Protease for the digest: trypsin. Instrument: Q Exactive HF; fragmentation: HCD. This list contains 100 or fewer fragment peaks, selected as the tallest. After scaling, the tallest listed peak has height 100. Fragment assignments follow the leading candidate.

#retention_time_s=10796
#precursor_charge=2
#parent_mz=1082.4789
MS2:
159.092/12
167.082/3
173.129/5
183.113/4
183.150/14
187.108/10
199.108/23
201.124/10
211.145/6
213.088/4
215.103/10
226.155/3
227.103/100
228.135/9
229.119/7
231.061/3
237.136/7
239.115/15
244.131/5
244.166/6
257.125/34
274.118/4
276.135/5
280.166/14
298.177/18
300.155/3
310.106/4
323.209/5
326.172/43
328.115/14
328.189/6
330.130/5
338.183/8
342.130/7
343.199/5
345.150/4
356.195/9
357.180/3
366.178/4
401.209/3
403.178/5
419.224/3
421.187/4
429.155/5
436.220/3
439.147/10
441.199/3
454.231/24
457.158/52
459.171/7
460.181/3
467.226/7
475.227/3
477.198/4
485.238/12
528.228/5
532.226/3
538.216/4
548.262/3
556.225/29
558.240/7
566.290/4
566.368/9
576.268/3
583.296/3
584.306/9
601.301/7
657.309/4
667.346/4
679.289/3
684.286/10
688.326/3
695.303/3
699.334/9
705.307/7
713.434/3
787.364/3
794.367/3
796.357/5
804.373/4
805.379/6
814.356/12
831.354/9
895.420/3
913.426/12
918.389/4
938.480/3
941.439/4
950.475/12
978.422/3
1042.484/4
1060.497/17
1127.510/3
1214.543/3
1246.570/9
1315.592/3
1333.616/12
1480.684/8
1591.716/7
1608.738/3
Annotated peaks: {"internal PE": 227.103, "b4": 457.158, "internal PEV": 326.172, "y2": 257.125, "b5": 556.225, "internal PEVQ": 454.231, "internal PE-CO": 199.108, "y9": 1060.497, "y2-H2O": 239.115, "b3": 328.115, "y11": 1333.616, "y4": 485.238, "y7": 814.356, "immonium W": 159.092, "y8": 913.426, "b6": 684.286, "internal VD-CO": 187.108, "internal VD": 215.103, "b4-H2O": 439.147, "internal EV-CO": 201.124, "y6": 699.334, "internal VQ": 228.135, "y10": 1246.570, "b7": 831.354, "y5": 584.306, "y3": 356.195, "y3-H2O": 338.183, "y12": 1480.684, "internal EV": 229.119, "internal DPE": 342.130, "y13-NH3": 1591.716, "internal DDVE": 459.171, "internal VH": 237.136, "y4-H2O": 467.226, "internal PEVQF": 601.301, "internal VEV": 328.189, "internal QF": 276.135, "a5": 528.228, "y7-H2O": 796.357, "internal FSW-H2O": 403.178, "internal VDD": 330.130, "b3-H2O": 310.106, "internal DP": 213.088, "internal FSW": 421.187, "internal EVH": 366.178, "internal SW": 274.118, "y9-H2O": 1042.484, "b5-H2O": 538.216, "internal FVDD": 477.198, "b8": 918.389, "y5-H2O": 566.290, "y8-H2O": 895.420, "y13": 1608.738, "internal DPEV": 441.199, "internal EVQ": 357.180, "b2": 231.061, "y11-H2O": 1315.592}
Top hit: DDPEVQFSWFVDDVEVHT (confidence 0.99)
PTMs: none
Formula: C98H134N22O34
Monoisotopic mass: 2162.9433 Da
Backbone bonds with an ion: 15 of 17
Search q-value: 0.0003
Precursor neutral mass: 2162.943 Da
Termini: one end was not made by the enzyme